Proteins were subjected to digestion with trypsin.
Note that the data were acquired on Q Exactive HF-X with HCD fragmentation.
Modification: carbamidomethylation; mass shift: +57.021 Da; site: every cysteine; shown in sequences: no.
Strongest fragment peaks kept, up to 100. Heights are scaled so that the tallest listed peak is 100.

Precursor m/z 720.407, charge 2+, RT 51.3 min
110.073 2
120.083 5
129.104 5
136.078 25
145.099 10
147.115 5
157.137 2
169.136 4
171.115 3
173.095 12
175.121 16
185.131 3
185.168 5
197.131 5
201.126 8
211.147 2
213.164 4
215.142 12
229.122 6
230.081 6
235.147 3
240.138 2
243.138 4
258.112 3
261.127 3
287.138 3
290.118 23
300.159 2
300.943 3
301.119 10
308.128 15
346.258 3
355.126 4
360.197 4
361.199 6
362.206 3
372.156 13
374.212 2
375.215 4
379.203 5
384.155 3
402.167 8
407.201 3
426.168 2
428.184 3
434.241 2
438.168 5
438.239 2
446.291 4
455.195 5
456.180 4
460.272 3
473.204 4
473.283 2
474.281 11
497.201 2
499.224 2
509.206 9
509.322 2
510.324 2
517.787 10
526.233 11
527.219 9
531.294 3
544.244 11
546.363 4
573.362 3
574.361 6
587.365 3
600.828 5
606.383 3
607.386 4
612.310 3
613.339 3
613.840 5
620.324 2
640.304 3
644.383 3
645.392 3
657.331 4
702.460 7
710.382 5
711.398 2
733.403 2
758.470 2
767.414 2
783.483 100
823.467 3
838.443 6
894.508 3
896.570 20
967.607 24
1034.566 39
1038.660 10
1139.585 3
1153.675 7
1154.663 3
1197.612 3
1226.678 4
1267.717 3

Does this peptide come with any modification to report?
Negative.

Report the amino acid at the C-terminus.
Arginine (R).

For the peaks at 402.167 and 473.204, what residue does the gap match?
Subtraction gives 71.037, which matches the residue mass of alanine (A) (71.037).

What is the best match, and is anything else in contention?
TANDAAIPVIAIDR
Match confidence: near certain, 99%

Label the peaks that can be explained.
145.099 -> a2, 173.095 -> b2, 175.121 -> y1, 258.112 -> DAA internal, 287.138 -> b3, 300.159 -> AID internal, 301.119 -> AND internal, 372.156 -> ANDA internal, 384.155 -> b4-18, 402.167 -> b4, 455.195 -> b5-18, 456.180 -> b5-17, 473.204 -> b5, 526.233 -> b6-18, 527.219 -> b6-17, 544.244 -> b6, 587.365 -> y5, 640.304 -> b7-17, 657.331 -> b7, 711.398 -> prec-18(2+), 783.483 -> y7, 896.570 -> y8, 967.607 -> y9, 1153.675 -> y11, 1267.717 -> y12
Likely interfering peptide: GSYVPVADTISGFK [z=2] - 147.115 -> y1, 308.128 -> b3, 407.201 -> b4, 438.239 -> y4, 838.443 -> y8, 1034.566 -> y10